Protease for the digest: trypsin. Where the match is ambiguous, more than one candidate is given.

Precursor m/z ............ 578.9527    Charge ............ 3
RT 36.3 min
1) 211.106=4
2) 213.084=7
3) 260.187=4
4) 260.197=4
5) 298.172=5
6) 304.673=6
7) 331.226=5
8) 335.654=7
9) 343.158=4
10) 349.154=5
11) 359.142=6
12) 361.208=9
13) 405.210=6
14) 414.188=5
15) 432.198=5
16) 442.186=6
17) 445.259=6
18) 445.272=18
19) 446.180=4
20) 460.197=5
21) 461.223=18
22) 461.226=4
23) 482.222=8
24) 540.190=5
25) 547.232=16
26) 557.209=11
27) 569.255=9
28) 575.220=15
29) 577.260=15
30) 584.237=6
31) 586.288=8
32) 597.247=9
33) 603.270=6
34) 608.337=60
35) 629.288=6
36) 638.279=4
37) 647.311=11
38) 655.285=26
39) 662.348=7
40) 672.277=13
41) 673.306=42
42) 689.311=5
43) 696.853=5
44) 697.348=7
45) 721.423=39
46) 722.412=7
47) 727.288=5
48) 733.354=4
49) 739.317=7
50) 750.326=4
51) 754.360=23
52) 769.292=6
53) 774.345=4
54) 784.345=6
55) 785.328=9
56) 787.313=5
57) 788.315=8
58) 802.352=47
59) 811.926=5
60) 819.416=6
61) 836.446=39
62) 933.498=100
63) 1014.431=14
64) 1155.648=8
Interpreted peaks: y2 260.197; y3 331.226; y4 445.272; y5 608.337; y5^2 304.673; y6 721.423; y6^2 361.208; y7 836.446; y8 933.498; y12^2 696.853; y13^2 754.360; b3 343.158; b5 586.288; b6 673.306; b7 802.352; b9 1014.431; y7-NH3 819.416; b2-NH3 211.106; b5-NH3 569.255; b7-H2O 784.345; b7-NH3 785.328; int. PD 213.084; int. KDSE 460.197; int. PDIYN 603.270
Sequence: NLDKDSEPDIYNAIK - very high, 99%
Modifications: none
Mass error: -6.3 ppm
Explained intensity: 61%
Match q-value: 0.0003